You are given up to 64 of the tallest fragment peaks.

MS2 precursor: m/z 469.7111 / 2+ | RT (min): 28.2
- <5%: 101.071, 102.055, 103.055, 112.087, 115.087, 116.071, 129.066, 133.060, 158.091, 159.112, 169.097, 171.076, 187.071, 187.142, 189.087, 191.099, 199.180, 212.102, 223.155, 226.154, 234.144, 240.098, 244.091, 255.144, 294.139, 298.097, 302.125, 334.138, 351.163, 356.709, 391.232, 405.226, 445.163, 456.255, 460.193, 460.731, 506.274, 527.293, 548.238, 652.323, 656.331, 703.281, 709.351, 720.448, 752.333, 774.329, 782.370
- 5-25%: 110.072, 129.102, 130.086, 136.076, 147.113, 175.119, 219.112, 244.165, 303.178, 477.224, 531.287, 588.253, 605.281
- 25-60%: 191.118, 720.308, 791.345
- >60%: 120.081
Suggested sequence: FADQC(+71.04)GAR
Estimated probability: 90%
PTMs: propionamide on C5
Elemental formula: C38H59N13O13S
Monoisotopic mass: 937.4076 Da
Peak annotations: imm F 120.08 | y(6) 720.31 | a(2) 191.12 | y(7) 791.35 | y(5) 605.28 | b(2) 219.11 | y(4) 477.22 | y(1) 175.12 | y(3) 303.18 | y(5)-NH3 588.25 | y(1)-NH3 158.09 | b(3) 334.14 | imm Q 101.07 | int(DQ) 244.09 | y(4)-NH3 460.19 | y(6)-NH3 703.28 | int(GA) 129.07 | imm R-NH3 112.09 | int(AD) 187.07

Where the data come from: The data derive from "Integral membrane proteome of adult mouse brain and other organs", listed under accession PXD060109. Sample from Mus musculus. Conditions of this sample: genotype: wild type; material: intestine; extract: integral membrane fraction (carbonate-extracted); time: adult. Protein cleavage by trypsin.